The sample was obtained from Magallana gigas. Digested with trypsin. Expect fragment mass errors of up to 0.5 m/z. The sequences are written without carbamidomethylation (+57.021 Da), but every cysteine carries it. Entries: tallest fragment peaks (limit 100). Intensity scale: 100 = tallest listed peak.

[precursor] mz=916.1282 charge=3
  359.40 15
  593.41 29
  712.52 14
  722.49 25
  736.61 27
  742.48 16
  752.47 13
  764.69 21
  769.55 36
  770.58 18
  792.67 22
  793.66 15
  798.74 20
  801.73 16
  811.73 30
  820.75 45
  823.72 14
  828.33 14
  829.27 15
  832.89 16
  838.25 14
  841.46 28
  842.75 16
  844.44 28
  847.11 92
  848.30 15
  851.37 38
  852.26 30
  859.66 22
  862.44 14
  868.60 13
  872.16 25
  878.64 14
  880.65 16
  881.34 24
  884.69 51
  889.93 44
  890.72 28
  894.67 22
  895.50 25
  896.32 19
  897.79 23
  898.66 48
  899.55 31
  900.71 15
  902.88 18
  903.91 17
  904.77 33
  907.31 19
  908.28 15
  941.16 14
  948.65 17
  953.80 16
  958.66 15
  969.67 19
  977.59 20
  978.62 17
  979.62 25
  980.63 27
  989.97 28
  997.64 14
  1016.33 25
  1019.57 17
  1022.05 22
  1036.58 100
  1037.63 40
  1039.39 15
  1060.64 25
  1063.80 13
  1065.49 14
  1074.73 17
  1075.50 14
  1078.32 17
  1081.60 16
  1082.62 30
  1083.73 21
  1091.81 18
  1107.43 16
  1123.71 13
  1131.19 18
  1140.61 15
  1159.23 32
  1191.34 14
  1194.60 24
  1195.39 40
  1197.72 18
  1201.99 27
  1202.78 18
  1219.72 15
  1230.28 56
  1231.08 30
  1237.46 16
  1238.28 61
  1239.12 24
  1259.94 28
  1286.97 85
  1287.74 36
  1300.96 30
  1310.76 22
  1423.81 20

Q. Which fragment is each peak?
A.
mz,ion
359.40,y3 +AIR
593.41,y5 +YA
722.49,y6 +E
851.37,y7 +E
979.62,y8 +Q
1036.58,y9 +G
1107.43,y10 +A
832.89,y15²⁺
889.93,y16²⁺ +I
953.80,y17²⁺ +Q
742.48,b7
841.46,b8 +V
969.67,b9 +Q
1082.62,b10 +I
1197.72,b11 +D
1310.76,b12 +I
1423.81,b13 +L
712.52,b13²⁺
820.75,b15²⁺ +DT
884.69,b17²⁺ +AG
948.65,b18²⁺ +Q
1159.23,b21²⁺ +EEY
1194.60,b22²⁺ +A
1230.28,b23²⁺ +A
1286.97,b24²⁺ +I
1019.57,y9-NH3
811.73,b15-H2O²⁺
847.11,b16-H2O²⁺
1037.63,y9 isotope
1083.73,b10 isotope

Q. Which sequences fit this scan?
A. VVLDGEEVQIDILDTAGQEEYAAIR
Confidence: 0.99

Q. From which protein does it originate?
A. small monomeric GTPase (A0A8W8M8J1), residues 53 to 77 (other genes whose proteins hold it: 5).

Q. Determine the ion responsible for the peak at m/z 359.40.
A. The identity of the m/z 359.40 peak is y3: the last 3 residues (AIR), charge 1+.